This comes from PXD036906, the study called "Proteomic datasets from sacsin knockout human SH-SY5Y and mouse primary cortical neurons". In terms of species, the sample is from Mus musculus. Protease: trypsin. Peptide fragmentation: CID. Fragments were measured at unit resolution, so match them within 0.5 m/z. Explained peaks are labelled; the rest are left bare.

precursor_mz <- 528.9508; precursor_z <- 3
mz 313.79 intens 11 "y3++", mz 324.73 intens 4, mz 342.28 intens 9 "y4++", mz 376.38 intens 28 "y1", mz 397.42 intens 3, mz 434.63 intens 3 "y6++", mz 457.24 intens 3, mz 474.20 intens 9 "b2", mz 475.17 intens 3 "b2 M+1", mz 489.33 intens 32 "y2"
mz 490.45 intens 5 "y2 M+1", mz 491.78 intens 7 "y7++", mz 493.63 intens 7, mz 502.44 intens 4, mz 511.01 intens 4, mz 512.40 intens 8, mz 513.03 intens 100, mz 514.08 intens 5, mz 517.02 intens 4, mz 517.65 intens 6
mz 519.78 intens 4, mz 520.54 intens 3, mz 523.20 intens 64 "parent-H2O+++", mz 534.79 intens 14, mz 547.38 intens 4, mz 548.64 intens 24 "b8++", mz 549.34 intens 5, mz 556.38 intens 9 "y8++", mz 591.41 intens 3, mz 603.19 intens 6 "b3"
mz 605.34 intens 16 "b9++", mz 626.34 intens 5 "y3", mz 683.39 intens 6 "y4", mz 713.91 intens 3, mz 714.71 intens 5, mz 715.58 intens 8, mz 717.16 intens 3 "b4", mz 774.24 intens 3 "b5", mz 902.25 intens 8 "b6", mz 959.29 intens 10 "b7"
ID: (tmt)-EDENGQGHLK(tmt)
P(correct): 99%
Alternative assignments: none found
Modifications: a TMT 6/10/11-plex tag on the N-terminus and a TMT 6/10/11-plex tag on K10 | Mass error: -0.2 ppm | Matched intensity: 57% | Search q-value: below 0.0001 | Protein match: Phosphorylated adapter RNA export protein (Phax, Q9JJT9) | Order not shown by the fragments: E1-D2